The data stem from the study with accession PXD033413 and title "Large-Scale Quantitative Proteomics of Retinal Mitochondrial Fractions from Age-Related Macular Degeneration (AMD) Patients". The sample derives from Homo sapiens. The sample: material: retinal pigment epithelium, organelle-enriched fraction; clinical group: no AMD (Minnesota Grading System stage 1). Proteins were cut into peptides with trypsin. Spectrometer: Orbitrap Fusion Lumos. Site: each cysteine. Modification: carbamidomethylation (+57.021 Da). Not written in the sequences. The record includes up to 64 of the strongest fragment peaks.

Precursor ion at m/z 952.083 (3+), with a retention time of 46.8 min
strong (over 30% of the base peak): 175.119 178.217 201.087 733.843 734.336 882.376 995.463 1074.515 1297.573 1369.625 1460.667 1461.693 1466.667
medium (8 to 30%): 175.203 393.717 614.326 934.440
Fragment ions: 175.119 -> y1 | 882.376 -> y7 | 995.463 -> y8 | 1369.625 -> y11 | 1466.667 -> y12 | 733.843 -> y12^2
Leading candidate: KPSAPHGYTCECPPNYLGPYCETR
Probability: 60%
Lower-ranked matches: other [40%]
Neutral mass: 2853.227 Da